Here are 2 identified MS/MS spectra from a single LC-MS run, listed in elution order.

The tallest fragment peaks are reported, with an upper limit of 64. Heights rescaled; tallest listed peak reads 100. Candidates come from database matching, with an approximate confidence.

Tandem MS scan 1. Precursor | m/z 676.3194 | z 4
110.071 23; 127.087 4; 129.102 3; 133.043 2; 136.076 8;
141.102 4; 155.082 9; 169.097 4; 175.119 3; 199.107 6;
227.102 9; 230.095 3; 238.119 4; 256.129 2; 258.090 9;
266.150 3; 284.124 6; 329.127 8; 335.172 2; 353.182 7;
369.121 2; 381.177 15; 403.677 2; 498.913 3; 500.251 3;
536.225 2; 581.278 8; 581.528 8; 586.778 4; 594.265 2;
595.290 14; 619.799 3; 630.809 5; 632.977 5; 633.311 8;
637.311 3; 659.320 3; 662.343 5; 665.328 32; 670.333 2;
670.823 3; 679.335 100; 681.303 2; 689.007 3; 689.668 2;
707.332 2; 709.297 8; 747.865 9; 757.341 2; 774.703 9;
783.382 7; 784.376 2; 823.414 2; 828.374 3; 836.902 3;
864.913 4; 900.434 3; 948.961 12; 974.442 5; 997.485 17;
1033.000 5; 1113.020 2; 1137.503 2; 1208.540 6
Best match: PGPEPC(+57.02)APPAYAHPAPASLREC(+57.02)GSGR [near certain]
Neutral mass: 2701.248 Da
Peak assignments: y13 2+ at 679.335, y19 3+ at 665.328, Imm-H at 110.071, y19 2+ at 997.485, b4 at 381.177, y11 2+ at 595.290, y18 2+ at 948.961, internal PE at 227.102, y14 2+ at 747.865, b2 at 155.082, internal PC(+57.02) at 258.090, y22 3+ at 774.703, internal PC(+57.02)A at 329.127, Imm-Y at 136.076, b7 at 709.297, y18 3+ iso1 at 633.311, y15 2+ at 783.382, a4 at 353.182, internal GPE at 284.124, b12 at 1208.540, internal PE-CO at 199.107, y12 2+ at 630.809, y18 3+ at 632.977, y20 2+ at 1033.000, b10 at 974.442, a2 at 127.087, y11-NH3 2+ at 586.778, internal AP-CO at 141.102, internal PAS-H2O at 238.119, y16 2+ at 864.913, internal AP at 169.097, internal PC(+57.02)-CO at 230.095, internal PPAYAH at 637.311, y13-NH3 2+ at 670.823, y20 3+ at 689.007, internal PPAYA at 500.251, y1 at 175.119, internal APP at 266.150, y17 2+ at 900.434, y14 3+ at 498.913, b15 2+ at 757.341, y13-H2O 2+ at 670.333, internal PAS at 256.129, b11 at 1137.503, y5 at 536.225, a7 at 681.303, y21 2+ at 1113.020, Imm-C(cam) at 133.043

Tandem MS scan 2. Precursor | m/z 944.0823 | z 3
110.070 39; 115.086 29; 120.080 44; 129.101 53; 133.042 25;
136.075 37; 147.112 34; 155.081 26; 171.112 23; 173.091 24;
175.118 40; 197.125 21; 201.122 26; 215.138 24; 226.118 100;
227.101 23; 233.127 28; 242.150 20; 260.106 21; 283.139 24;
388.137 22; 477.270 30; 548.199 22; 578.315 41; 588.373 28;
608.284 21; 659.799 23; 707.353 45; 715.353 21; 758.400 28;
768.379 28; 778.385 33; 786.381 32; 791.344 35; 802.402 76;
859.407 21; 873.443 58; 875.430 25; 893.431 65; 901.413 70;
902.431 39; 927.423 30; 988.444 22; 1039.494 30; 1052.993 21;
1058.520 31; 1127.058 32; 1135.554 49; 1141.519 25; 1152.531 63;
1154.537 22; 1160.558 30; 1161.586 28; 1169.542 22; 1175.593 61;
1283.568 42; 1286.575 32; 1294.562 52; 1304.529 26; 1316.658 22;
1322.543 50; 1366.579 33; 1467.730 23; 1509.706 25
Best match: AMRELNADSC(+57.02)SSPQMGAMWETSGSVK [very likely]
Neutral mass: 2829.225 Da
Peak assignments: b8 at 901.413, y8 at 893.431, y11 at 1152.531, y1-H2O at 129.101, b12 at 1322.543, y7 at 707.353, y12 at 1283.568, y6 at 578.315, y1 at 147.112, b7 at 786.381, y5 at 477.270, b7-H2O at 768.379, b12-H2O at 1304.529, y8-H2O at 875.430, Imm-C(cam) at 133.042, b9 at 988.444, b6 at 715.353, internal MGA at 260.106

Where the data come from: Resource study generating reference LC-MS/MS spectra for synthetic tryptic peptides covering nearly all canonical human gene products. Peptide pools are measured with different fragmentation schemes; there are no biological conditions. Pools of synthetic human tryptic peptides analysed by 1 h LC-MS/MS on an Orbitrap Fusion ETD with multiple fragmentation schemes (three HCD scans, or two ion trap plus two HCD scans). Recorded for this sample: run type: standard. Fragmentation | HCD. The peptides are synthetic standards.